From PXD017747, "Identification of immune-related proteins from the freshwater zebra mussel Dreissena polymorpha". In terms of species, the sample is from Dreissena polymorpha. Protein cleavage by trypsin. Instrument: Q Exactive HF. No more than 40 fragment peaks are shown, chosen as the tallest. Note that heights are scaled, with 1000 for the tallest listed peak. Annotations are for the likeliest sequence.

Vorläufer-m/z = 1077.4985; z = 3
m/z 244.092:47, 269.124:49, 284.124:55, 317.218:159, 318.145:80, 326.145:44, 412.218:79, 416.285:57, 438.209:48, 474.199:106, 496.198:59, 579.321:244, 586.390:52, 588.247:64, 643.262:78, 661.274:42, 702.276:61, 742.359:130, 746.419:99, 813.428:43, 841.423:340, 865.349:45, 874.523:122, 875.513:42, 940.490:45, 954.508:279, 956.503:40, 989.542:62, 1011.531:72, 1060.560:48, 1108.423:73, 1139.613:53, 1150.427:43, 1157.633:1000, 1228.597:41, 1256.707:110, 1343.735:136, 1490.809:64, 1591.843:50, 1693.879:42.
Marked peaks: y3 at 317.218, y4 at 416.285, y6 at 586.390, y7 at 746.419, y8 at 874.523, y9 at 989.542, y11 at 1157.633, y11 2+ at 579.321, y12 at 1256.707, y13 at 1343.735, y14 at 1490.809, y15 at 1591.843, b8 at 661.274, y11-H2O at 1139.613, b7-H2O at 496.198, b8-H2O at 643.262, b13-NH3 at 1150.427, int QD at 244.092, int GGPG at 269.124, int PAD at 284.124, int PADK at 412.218, int PGGFD at 474.199
What it could be:
- GMGGPGGFDGGNYQDQTTFSVPADKC[+57.0215]GLVIGK: fairly high, 90%
Mods: carbamidomethylation on C26
Molecular formula: C139H212N38O47S2
Precursor mass error: -2.2 ppm
Share of listed intensity explained: 64%
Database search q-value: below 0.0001
Source protein: K Homology domain-containing protein (DPMN_150610, A0A9D4FE32)
Location: 400-431
Species: Dreissena polymorpha
Neutral mass: 3229.474 Da